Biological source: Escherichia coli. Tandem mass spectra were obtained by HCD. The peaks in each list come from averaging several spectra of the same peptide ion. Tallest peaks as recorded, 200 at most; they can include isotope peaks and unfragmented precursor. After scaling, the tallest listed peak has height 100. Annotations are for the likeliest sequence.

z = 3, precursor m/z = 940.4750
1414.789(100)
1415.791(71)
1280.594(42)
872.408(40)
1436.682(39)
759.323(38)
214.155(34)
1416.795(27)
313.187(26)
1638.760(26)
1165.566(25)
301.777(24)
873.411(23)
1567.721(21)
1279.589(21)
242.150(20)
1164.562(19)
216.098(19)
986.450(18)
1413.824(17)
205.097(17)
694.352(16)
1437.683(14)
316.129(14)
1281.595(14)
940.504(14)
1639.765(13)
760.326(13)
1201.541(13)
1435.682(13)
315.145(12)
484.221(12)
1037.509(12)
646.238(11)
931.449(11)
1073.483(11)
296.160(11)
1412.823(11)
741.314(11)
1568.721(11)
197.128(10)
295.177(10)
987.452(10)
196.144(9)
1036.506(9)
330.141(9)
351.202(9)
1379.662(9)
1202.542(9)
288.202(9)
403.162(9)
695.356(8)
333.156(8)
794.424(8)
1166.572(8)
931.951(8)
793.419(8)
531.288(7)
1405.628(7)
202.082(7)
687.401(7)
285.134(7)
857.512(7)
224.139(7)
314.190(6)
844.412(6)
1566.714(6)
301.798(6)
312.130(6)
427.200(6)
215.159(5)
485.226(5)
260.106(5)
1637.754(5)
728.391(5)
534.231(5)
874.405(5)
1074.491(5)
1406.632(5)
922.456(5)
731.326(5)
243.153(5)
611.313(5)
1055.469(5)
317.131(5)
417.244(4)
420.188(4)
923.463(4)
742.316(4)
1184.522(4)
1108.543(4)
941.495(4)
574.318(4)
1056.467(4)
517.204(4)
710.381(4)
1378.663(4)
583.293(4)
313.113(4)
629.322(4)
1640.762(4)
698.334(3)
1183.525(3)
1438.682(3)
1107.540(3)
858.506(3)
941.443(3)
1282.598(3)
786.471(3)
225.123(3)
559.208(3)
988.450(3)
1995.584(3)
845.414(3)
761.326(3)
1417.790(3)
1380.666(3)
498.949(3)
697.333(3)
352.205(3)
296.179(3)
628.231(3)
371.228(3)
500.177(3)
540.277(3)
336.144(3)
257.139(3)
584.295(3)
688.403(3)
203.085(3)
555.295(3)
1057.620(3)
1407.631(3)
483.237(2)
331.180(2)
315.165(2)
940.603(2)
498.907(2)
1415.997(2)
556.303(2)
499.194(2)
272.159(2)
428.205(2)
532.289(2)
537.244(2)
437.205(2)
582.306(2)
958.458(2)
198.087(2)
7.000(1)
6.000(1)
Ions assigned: 257.139 is y4-18^2, 288.202 is y2, 417.244 is y3, 531.288 is y4, 532.289 is y4 M+1, 694.352 is y5, 695.356 is y5 M+1, 793.419 is y6, 922.456 is y7, 923.463 is y7 M+1, 1036.506 is y8, 1037.509 is y8 M+1, 1107.540 is y9, 1108.543 is y9 M+1, 1164.562 is y10, 1165.566 is y10 M+1, 1166.572 is y10 M+2, 1279.589 is y11, 1378.663 is y12, 1435.682 is y13, 1566.714 is y14, 1637.754 is y15
Candidate sequences:
* NAELSARAKQIAMGVDGANEVYNEIR 90%
Modifications: none
Elemental formula: C118H195N37O41S
Calculated monoisotopic mass: 2818.4032 Da
Cleavages seen: 14 of 25
Protein's organism: Escherichia coli
Stretches of unproven order: N1-I11, I25-R26